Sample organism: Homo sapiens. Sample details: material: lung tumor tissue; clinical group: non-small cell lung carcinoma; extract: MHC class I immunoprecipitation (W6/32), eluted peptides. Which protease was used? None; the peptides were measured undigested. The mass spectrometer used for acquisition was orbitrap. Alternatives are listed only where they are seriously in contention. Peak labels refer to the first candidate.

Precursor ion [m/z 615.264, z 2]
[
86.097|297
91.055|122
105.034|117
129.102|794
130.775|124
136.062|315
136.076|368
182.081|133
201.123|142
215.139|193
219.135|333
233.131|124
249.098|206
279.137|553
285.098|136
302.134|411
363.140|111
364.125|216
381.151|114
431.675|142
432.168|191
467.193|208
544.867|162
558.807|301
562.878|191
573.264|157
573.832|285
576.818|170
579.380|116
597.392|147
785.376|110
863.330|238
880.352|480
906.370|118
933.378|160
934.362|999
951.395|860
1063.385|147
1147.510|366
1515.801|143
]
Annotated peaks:
934.362: b9-NH3
951.395: b9
279.137: y2
880.352: b8
86.097: imm L/I
863.330: b8-NH3
364.125: b3-NH3
467.193: b9-H2O^2
249.098: b2-NH3
215.139: y2-CH4SO
432.168: b8-NH3^2
933.378: b9-H2O
431.675: b8-H2O^2
381.151: b3
363.140: b3-H2O
785.376: y8-CH4SO
Best match: QHDPSSNNAM[+15.9949]L
Posterior probability: 0.90
Close rivals: none in contention
Modified residues: oxidation on M10; Theoretical neutral mass: 1228.5143 Da; Share of listed intensity explained: 48%; Order not shown by the fragments: Q1-D3, P4-N8, M10-L11